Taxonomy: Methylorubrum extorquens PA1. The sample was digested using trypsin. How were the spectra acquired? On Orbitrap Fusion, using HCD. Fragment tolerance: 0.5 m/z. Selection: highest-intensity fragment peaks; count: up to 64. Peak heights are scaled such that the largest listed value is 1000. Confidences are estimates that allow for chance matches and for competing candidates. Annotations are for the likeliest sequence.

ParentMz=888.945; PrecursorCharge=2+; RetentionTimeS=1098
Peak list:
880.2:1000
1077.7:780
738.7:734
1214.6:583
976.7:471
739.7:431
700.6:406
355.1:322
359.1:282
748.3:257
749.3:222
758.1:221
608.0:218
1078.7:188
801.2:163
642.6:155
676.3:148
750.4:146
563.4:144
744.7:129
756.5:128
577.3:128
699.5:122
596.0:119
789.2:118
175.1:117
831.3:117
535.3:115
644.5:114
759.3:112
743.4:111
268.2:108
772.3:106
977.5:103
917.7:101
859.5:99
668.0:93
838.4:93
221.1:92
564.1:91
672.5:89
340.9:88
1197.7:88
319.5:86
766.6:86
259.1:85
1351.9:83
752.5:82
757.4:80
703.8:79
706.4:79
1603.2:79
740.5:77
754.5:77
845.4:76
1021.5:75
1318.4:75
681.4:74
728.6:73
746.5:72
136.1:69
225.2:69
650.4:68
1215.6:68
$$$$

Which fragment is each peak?
175.1: y1, 756.5: y7, 976.7: y9, 1077.7: y10, 1214.6: y11, 1351.9: y12, 758.1: y13++, 563.4: b4, 700.6: b5, 1021.5: b8, 1603.2: b14, 642.6: y6-NH3, 1197.7: y11-NH3, 728.6: b13-H2O++, 535.3: a4, 672.5: a5, 608.0: y11++ or b11-H2O++, 880.2: parent-H2O++, 136.1: imm. Y, 757.4: y7 13C, 1078.7: y10 13C, 1215.6: y11 13C

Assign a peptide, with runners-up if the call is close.
VYYHHTGYPGGIKER (almost certain, 98%)

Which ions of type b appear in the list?
b4, b5, b8 and b14.

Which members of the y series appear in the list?
y1, y7, y9, y10, y11, y12 and y13.

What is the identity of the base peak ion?
At m/z 880.2: parent-H2O++, corresponding to the whole peptide after loss of water.

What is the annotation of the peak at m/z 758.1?
Ion: y13++. m/z: 758.1. Corresponds to the last 13 residues (YHHTGYPGGIKER), charge 2+.